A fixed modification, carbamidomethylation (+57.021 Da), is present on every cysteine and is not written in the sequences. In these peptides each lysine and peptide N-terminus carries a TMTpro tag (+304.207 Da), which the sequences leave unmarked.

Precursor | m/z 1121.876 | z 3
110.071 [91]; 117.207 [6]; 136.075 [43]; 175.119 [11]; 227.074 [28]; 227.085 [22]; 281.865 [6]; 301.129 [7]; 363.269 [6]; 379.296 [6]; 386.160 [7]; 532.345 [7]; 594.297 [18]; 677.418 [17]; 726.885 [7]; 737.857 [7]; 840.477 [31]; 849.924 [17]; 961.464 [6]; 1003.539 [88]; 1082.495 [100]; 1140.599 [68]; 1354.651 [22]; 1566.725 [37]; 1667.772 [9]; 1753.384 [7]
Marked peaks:
110.071,immonium H
136.075,immonium Y
175.119,y1
301.129,YH internal
594.297,y5
677.418,b4
840.477,b5
1003.539,b6
1082.495,y9
1140.599,b7
Interpretation: ATLSYYHLQSNDTPDTGIPYNNGTFNR (90%)
Modifications: only the fixed ones
Calculated monoisotopic mass: 3362.6128 Da
Intensity explained: 70%
Cleavages seen: 7 of 26
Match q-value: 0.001

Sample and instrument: The peptides result from digestion with trypsin. Analysis was carried out on Orbitrap Exploris 480. The software merged each recognised isotope cluster into one peak at charge 1.